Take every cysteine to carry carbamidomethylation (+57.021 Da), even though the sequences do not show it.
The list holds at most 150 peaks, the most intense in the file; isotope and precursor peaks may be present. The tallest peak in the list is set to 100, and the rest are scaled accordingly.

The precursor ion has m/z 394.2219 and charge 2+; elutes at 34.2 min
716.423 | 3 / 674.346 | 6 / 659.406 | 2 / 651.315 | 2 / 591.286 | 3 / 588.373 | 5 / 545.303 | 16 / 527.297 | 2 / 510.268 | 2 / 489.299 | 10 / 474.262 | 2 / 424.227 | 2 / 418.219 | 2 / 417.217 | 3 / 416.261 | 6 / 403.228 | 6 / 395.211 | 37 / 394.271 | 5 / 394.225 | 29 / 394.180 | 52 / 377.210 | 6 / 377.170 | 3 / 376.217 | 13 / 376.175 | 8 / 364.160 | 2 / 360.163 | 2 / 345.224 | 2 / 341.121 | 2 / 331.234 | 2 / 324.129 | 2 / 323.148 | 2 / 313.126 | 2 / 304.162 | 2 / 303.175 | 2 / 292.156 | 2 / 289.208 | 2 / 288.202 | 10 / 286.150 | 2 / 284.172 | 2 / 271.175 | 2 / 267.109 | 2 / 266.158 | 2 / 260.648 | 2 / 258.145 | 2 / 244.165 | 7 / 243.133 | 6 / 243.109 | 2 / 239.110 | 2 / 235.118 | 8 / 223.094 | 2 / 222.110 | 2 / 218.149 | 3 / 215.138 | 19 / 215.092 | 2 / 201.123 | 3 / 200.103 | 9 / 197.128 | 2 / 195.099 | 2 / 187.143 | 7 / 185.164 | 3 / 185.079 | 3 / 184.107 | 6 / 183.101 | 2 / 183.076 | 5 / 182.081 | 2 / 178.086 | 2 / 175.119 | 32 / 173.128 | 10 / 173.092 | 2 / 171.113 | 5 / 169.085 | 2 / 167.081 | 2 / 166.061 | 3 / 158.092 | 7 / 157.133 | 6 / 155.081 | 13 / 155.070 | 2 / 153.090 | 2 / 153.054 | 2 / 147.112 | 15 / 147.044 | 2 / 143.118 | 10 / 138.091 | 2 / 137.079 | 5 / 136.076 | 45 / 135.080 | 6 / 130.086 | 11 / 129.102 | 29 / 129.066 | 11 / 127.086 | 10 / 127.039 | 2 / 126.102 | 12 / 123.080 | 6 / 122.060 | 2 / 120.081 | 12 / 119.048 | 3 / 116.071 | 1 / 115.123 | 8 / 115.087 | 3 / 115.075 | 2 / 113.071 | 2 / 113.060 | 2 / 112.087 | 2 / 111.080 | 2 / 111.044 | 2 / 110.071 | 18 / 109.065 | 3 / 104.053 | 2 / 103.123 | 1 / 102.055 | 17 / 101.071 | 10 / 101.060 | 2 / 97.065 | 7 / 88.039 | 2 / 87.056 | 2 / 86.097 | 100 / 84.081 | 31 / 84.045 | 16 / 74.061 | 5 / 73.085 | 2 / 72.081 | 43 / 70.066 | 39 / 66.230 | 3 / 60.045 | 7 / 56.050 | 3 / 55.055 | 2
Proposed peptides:
  LEAEGLR 0.90
Calculated mass: 786.4236 Da; Cleavages seen: 6 of 6; Taxon: Mus musculus
Peak annotations: 84.045 [E-H2O immonium], 86.097 [L/I immonium], 102.055 [E immonium], 112.087 [R-NH3 immonium], 158.092 [y1-NH3], 175.119 [y1], 215.138 [a2], 243.133 [b2], 271.175 [y2-NH3], 288.202 [y2], 289.208 [y2 13C], 345.224 [y3], 474.262 [y4], 527.297 [y5-H2O], 545.303 [y5], 674.346 [y6]

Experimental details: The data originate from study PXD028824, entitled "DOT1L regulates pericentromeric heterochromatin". The sample is from Mus musculus. Sample details: material: embryonic stem cells. Proteolysis was carried out with trypsin. The instrument in this experiment was Q Exactive Plus.